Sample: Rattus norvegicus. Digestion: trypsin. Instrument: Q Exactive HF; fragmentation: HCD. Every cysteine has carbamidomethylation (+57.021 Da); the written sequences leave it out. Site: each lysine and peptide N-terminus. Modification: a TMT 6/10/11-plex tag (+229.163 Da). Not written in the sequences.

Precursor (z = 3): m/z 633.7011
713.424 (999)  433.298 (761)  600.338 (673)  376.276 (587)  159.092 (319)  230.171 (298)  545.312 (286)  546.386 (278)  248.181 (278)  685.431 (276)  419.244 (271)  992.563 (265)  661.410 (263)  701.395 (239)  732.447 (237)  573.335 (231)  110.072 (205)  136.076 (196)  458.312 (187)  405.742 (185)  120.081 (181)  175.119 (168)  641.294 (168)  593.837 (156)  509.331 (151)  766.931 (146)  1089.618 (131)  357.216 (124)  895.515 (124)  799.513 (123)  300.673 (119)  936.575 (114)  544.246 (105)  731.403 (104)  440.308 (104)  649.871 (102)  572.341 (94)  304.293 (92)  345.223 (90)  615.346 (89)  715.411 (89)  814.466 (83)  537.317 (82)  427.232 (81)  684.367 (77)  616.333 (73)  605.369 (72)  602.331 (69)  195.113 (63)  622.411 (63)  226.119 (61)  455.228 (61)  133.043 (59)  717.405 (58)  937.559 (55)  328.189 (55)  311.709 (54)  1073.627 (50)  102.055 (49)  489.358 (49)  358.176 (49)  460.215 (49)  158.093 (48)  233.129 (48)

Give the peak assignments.
376.276: y1; 433.298: y2; 546.386: y3; 661.410: y4; 732.447: y5; 895.515: y6; 992.563: y7; 1089.618: y8; 545.312: y8(2+); 593.837: y9(2+); 440.308: b2; 600.338: b3; 713.424: b4; 572.341: a3; 685.431: a4; 195.113: int. PP; 358.176: int. PPY; 455.228: int. PPPY; 544.246: int. PPYAD; 641.294: int. PPPYAD; 133.043: imm C(cam); 136.076: imm Y; 230.171: cleaved tag

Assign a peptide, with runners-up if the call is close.
PICIPPPYADLGK
Posterior probability: 0.99

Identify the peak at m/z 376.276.
Ion: y1. m/z: 376.276. Corresponds to the last residue (K), charge 1+.

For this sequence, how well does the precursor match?
The expected m/z is 633.6987, making the error +3.9 ppm.